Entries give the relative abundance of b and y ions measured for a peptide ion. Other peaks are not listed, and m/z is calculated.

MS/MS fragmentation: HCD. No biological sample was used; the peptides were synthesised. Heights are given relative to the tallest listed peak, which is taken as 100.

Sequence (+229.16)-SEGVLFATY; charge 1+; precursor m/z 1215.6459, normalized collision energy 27
317.2022 5 b1+
446.2448 18 b2+
503.2663 10 b3+
602.3347 64 b4+
715.4188 94 b5+
862.4872 100 b6+
899.4509 1 y8+
933.5243 99 b7+
1034.5720 59 b8+

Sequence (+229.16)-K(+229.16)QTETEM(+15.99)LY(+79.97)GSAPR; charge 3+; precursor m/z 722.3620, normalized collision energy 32
175.1190 22 y1+
272.1717 69 y2+
294.2177 10 b1++
343.2088 10 y3+
358.2470 12 b2++
408.7708 22 b3++
430.2408 4 y4+
473.2921 70 b4++
487.2623 18 y5+
495.7094 4 y8++
523.8160 26 b5++
588.3373 100 b6++
661.8550 29 b7++
715.4867 5 b2+
718.3970 22 b8++
730.2920 19 y6+
839.9118 12 b9++
843.3760 17 y7+
868.4225 6 b10++
911.9385 6 b11++
945.5770 4 b4+
947.4571 16 b12++
990.4114 9 y8+
995.9835 10 b13++
1220.5017 6 y10+

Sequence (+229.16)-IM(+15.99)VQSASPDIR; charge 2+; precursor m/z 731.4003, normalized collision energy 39
175.1190 46 y1+
288.2030 100 y2+
343.2543 31 b1+
403.2299 2 y3+
490.2897 8 b2+
500.2827 8 y4+
587.3148 5 y5+
589.3581 4 b3+
658.3519 4 y6+
745.3839 7 y7+
804.4487 2 b5+
873.4424 6 y8+
875.4858 2 b6+
962.5178 2 b7+
972.5109 6 y9+
1174.5975 2 b9+

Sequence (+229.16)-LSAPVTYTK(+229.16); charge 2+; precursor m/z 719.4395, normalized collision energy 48
343.2543 71 b1+
376.2757 33 y1+
430.2863 100 b2+
477.3234 27 y2+
501.3234 47 b3+
598.3762 9 b4+
640.3867 14 y3+
697.4446 11 b5+
741.4344 13 y4+
798.4922 5 b6+
840.5028 2 y5+
937.5556 7 y6+
1008.5927 1 y7+
1095.6248 2 y8+

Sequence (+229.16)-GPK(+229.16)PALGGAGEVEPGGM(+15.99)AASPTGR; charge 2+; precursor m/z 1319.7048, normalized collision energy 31
175.1190 6 y1+
232.1404 10 y2+
287.1917 10 b1+
430.2408 24 y4+
517.2729 15 y5+
588.3100 5 y6+
659.3471 9 y7+
741.5023 100 b3+
811.4693 5 b13++
909.5922 16 b5+
1017.4782 82 y11+
1022.6763 38 b6+
1079.6978 16 b7+
1146.5208 13 y12+
1176.6125 41 y23++
1207.7563 19 b9+
1245.5892 15 y13+
1393.8203 15 b11+
1492.8888 12 b12+
1616.7333 17 y18+
1621.9314 61 b13+
1897.9072 9 y21+

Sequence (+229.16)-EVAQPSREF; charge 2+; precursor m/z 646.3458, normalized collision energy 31
166.0863 3 y1+
295.1288 2 y2+
359.2128 35 b1+
451.2299 2 y3+
458.2812 23 b2+
499.2850 38 b7++
529.3184 31 b3+
563.8063 30 b8++
635.3148 31 y5+
657.3769 100 b4+
763.3734 9 y6+
834.4105 24 y7+
841.4617 9 b6+
933.4789 30 y8+

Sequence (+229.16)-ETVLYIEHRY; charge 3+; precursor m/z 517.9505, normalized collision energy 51
238.1242 2 y3++
338.1823 7 y2+
359.2128 56 b1+
460.2605 100 b2+
475.2412 19 y3+
559.3289 47 b3+
604.2838 8 y4+
672.4130 14 b4+
717.3679 9 y5+

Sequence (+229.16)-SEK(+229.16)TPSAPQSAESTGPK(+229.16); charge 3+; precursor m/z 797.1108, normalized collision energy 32
452.7788 29 b4++
473.3285 43 y2+
530.3500 57 y3+
544.8212 29 b6++
580.3398 100 b7++
615.8300 43 y10++
631.3976 29 y4+
692.8954 57 b9++
718.4297 57 y5+
736.4115 43 b10++
771.9301 43 b11++
836.4514 57 b12++
847.4723 29 y6+
879.9673 29 b13++
918.5094 14 y7+
930.4912 14 b14++
1005.5414 14 y8+
1159.6724 29 b7+
1230.6527 14 y10+

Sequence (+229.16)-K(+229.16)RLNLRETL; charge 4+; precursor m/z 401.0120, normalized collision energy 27
132.1019 100 y1+
233.1496 37 y2+
248.5146 53 b2+++
324.2236 32 b4+++
361.9183 11 b5+++
413.9520 37 b6+++
490.6487 21 b8+++
518.2933 42 y4+
631.3774 21 y5+
745.4203 11 y6+
858.5043 11 y7+

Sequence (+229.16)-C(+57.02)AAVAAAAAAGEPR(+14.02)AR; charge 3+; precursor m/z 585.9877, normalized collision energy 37
175.1190 27 y1+
246.1561 8 y2+
257.1664 100 y4++
321.6877 2 y5++
350.1985 6 y6++
385.7170 8 y7++
390.2009 19 b1+
421.2356 12 y8++
456.7541 10 y9++
461.2380 16 b2+
492.2727 8 y10++
513.3256 29 y4+
527.7913 5 y11++
532.2751 45 b3+
563.3098 5 y12++
612.8440 4 y13++
631.3435 54 b4+
642.3682 3 y5+
648.3625 6 y14++
683.8811 10 y15++
699.3896 19 y6+
702.3806 58 b5+
755.9035 4 b14++
770.4268 13 y7+
773.4177 36 b6+
791.4221 6 b15++
841.4639 12 y8+
844.4548 16 b7+
912.5010 7 y9+
915.4919 6 b8+
983.5381 4 y10+
1054.5752 3 y11+
1125.6123 3 y12+
1243.6302 5 b12+

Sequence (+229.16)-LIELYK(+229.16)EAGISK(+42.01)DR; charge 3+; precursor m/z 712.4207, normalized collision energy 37
175.1190 100 y1+
290.1459 5 y2+
343.2543 74 b1+
456.3383 34 b2+
460.2514 6 y3+
547.2834 15 y4+
585.3809 50 b3+
609.8967 30 b6++
637.8669 14 y9++
674.4180 47 b7++
698.4650 26 b4+
709.9366 29 b8++
717.3890 25 y6+
719.3986 27 y10++
738.4473 62 b9++
775.9406 29 y11++
788.4261 42 y7+
794.9894 31 b10++
838.5054 23 b11++
840.4619 32 y12++
861.5283 13 b5+
897.0040 47 y13++
917.4687 25 y8+
981.0716 47 b13++
1274.7266 7 y9+

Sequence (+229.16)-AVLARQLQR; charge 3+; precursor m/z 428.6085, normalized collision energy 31
175.1190 100 y1+
208.6344 1 y3++
272.6637 2 y4++
301.2073 24 b1+
303.1775 22 y2+
350.7143 2 y5++
370.7527 51 b5++
386.2328 3 y6++
400.2757 94 b2+
416.2616 32 y3+
434.7820 33 b6++
442.7749 6 y7++
491.3240 44 b7++
492.3091 20 y8++
513.3598 73 b3+
544.3202 48 y4+
555.3533 76 b8++
584.3969 28 b4+
700.4213 1 y5+
740.4980 2 b5+
981.6407 3 b7+

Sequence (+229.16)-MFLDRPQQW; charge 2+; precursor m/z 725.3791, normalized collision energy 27
205.0972 7 y1+
333.1557 7 y2+
361.2107 31 b1+
446.7492 12 b5++
508.2791 17 b2+
558.2671 24 y4+
559.3049 13 b7++
621.3632 13 b3+
623.3342 62 b8++
714.3682 86 y5+
736.3901 100 b4+
829.3951 7 y6+
892.4912 26 b5+
942.4792 17 y7+
1089.5476 46 y8+
1117.6025 9 b7+